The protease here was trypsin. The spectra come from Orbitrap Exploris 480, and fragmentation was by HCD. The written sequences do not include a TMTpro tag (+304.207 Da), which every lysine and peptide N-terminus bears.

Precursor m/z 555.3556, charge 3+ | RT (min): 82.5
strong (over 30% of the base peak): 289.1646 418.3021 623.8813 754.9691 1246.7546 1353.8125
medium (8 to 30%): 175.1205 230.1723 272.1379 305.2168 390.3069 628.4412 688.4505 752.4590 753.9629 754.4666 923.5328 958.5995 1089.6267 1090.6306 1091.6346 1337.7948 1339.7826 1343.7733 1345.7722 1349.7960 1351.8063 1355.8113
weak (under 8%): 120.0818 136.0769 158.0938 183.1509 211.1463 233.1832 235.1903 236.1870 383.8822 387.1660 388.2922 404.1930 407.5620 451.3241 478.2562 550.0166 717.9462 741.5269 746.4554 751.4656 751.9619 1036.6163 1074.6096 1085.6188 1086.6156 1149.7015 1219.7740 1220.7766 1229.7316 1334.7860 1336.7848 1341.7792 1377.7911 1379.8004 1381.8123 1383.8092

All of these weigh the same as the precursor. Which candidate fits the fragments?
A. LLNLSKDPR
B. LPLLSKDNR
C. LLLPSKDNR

LPLLSKDNR (B). Per candidate, the matched b and y ions number 4 for A, 12 for B and 9 for C.

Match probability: 0.99
Fragment matches: 289.1646 y2, 418.3021 b1, 1246.7546 y8, 623.8813 y8++, 305.2168 intact tag, 175.1205 y1, 390.3069 a1, 272.1379 y2-NH3, 628.4412 b3, 688.4505 b7++, 958.5995 PLLSKD internal, 923.5328 y5, 183.1509 PL-CO internal, 158.0938 y1-NH3, 1036.6163 y6, 741.5269 b4, 1229.7316 y8-NH3, 1149.7015 y7, 404.1930 y3, 387.1660 y3-NH3, 211.1463 PL internal